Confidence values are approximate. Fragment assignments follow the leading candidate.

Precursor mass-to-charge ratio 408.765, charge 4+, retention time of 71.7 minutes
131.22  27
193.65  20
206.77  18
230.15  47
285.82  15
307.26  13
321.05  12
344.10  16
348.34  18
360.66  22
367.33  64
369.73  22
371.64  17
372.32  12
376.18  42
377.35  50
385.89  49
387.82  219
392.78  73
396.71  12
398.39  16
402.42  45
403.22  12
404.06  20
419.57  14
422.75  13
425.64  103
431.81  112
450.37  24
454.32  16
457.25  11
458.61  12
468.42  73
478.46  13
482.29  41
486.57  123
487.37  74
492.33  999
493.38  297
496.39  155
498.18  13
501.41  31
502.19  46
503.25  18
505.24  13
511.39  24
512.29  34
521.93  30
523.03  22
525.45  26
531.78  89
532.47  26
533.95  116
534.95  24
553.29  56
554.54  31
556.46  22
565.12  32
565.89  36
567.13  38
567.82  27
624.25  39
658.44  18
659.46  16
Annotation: y1 at 376.18, y3 2+ at 431.81, y4 2+ at 496.39, y5 2+ at 531.78, b5 2+ at 385.89, b6 2+ at 450.37, b2-NH3 at 482.29
Best match: [TMT6plex]-RIAAEEK[TMT6plex]K[TMT6plex] (near certain, 99%)
Measured neutral mass: 1631.031 Da | Order not shown by the fragments: R1-A3

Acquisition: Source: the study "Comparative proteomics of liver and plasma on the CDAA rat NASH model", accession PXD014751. The sample was prepared from Rattus norvegicus. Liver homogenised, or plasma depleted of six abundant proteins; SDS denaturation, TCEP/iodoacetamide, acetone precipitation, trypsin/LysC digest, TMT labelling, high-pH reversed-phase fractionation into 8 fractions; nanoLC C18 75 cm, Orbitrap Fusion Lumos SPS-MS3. Conditions of this sample: strain: Han Wistar (RjHan:WI); time: 12 weeks on diet; diet: CDAA and CSAA animals mixed in one TMT plex. Proteins were cut into peptides with trypsin. These are CID spectra acquired on Orbitrap Fusion Lumos. MS2 resolution: low (0.5 m/z tolerance).